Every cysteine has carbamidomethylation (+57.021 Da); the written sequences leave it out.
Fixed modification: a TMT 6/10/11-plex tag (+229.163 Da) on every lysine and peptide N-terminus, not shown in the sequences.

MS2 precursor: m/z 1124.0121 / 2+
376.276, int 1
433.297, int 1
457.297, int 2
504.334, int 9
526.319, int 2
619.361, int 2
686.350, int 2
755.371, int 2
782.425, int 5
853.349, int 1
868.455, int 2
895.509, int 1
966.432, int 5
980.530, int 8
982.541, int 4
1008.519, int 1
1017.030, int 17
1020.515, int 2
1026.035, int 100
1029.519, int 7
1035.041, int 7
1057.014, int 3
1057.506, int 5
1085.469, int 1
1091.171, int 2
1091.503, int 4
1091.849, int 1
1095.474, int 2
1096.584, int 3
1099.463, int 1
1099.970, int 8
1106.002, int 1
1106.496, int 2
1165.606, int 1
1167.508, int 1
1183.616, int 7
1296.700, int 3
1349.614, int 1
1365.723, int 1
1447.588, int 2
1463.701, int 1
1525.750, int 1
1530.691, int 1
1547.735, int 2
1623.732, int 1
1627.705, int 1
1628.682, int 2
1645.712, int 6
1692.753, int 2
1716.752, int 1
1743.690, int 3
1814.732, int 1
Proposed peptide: NLS[+79.9663]CS[+79.9663]LSNSIYDAGK
Assignment confidence: 0.99
PTMs: phosphorylation on S3 and phosphorylation on S5 | Chemical formula: C83[13C]8H151N21[15N]2O36P2S | Error: -0.0 ppm | Matched intensity: 28% | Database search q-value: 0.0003 | Organism: Plasmodium falciparum
Fragment assignments: 376.276 = y1, 433.297 = y2, 457.297 = b2, 504.334 = y3, 526.319 = b3-H3PO4, 619.361 = y4, 686.350 = b4-H3PO4, 782.425 = y5, 853.349 = b5-H3PO4, 895.509 = y6, 966.432 = b6-H3PO4, 982.541 = y7, 1096.584 = y8, 1165.606 = y9-H2O, 1167.508 = b8-H3PO4, 1183.616 = y9, 1296.700 = y10, 1365.723 = y11-H3PO4, 1447.588 = b10-H2O, 1463.701 = y11, 1525.750 = y12-H3PO4, 1530.691 = b11-H3PO4, 1623.732 = y12, 1645.712 = b12-H3PO4, 1692.753 = y13-H3PO4, 1716.752 = b13-H3PO4, 1743.690 = b12, 1814.732 = b13

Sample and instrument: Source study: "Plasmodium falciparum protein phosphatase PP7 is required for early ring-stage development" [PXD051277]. Source organism: Plasmodium falciparum 3D7. Sample details: strain: 3D7 DiCre PP7-HA:loxP; material: schizonts (saponin-lysed parasite pellet); medium: RPMI 1640 with Albumax II in human erythrocytes; extract: SMOAC phosphopeptide enrichment, basic reversed-phase fractionation; tmt channels: vehicle (DMSO) vs rapamycin-induced PP7 disruption, 5 each; fraction: fraction 4. Proteins were subjected to digestion with trypsin. Mass spectrometer: Orbitrap Eclipse. Fragmentation method: CID.